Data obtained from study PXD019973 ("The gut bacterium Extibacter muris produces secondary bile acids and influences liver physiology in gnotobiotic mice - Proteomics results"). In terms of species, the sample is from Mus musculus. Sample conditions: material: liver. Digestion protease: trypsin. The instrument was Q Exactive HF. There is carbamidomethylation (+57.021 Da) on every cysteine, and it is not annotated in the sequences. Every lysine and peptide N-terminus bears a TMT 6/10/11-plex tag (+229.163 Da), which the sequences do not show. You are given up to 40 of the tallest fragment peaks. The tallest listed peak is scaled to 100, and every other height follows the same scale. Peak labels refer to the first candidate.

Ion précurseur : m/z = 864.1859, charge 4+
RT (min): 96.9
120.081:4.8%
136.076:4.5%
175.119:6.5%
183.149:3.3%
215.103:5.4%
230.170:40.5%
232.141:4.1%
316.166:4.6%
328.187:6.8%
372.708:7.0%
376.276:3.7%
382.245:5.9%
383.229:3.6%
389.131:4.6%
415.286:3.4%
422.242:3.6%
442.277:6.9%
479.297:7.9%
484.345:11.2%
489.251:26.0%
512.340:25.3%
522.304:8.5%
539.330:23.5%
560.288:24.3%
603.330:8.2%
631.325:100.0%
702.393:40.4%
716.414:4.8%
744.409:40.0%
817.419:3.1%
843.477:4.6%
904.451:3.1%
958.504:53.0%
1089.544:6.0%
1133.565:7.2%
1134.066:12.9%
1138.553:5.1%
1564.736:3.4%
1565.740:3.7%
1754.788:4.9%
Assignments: 175.119 is y1 +R, 232.141 is y2 +G, 442.277 is y4 +PL, 539.330 is y5 +P, 702.393 is y6 +Y, 817.419 is y7 +D, 904.451 is y8 +S, 1138.553 is y10 +SF, 1754.788 is y15, 1133.565 is y18^2 +PGK, 489.251 is b3 +SGD, 560.288 is b4 +A, 631.325 is b5 +A, 744.409 is b6 +I, 843.477 is b7 +V, 958.504 is b8 +D, 1089.544 is b9 +M, 522.304 is y5-17, 603.330 is a5, 716.414 is a6, 215.103 is int. VD, 328.187 is int. IVD, 389.131 is int. PMC, 415.286 is int. GK, 512.340 is int. PGK, 120.081 is imm(F), 136.076 is imm(Y), 230.170 is tag ion, 1134.066 is y18^2 iso1
Proposed sequence: SGDAAIVDMVPGKPMCVESFSDYPPLGR - very high, 99%
Modifications: only the fixed ones
Elemental formula: C146[13C]8H243N35[15N]2O46S3
Theoretical neutral mass: 3452.7184 Da
Precursor error: -1.1 ppm
Share of listed intensity explained: 89%
Backbone bonds with an ion: 17 of 27
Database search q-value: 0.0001
Protein match: Elongation factor 1-alpha 1 (Eef1a1, P10126)
Location: 396-423
Organism: Mus musculus
Stretches of unproven order: S1-D3, P11-K13, P14-E18, S19-F20, P25-L26